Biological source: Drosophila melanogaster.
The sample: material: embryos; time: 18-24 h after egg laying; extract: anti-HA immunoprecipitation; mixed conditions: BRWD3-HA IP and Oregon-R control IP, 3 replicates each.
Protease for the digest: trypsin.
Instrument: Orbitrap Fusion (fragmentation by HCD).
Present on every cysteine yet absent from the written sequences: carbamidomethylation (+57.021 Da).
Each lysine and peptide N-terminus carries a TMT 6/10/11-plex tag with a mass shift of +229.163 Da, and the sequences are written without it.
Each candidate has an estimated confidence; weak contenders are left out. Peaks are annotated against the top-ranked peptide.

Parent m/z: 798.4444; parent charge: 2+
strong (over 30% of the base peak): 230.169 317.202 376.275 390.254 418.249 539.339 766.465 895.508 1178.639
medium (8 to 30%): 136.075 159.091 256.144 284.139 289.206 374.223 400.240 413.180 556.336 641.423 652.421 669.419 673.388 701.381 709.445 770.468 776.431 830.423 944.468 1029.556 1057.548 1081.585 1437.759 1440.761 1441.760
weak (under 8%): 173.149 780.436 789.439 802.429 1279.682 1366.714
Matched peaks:
376.275: y1 +K
539.339: y2 +Y
652.421: y3 +L
709.445: y4 +G
766.465: y5 +G
895.508: y6 +E
1081.585: y7 +W
1178.639: y8 +P
1279.682: y9 +T
317.202: b1 +S
418.249: b2 +T
701.381: b4 +PW
830.423: b5 +E
944.468: b7 +GG
1057.548: b8 +L
400.240: b2-H2O
289.206: a1
390.254: a2
673.388: a4
802.429: a5
1029.556: a8
789.439: precursor-H2O++
256.144: int PW-CO
284.139: int PW
413.180: int PWE
136.075: imm(Y)
159.091: imm(W)
230.169: tag ion
Peptide call: STPWEGGLYK
Conf.: confident, 99%
Lower-ranked matches: -
Modified residues: only the fixed ones
Formula: C69[13C]8H116N14[15N]2O20
Precursor error: -1.2 ppm
Matched intensity: 81%
Measured neutral mass: 1594.874 Da
Order taken from the database: none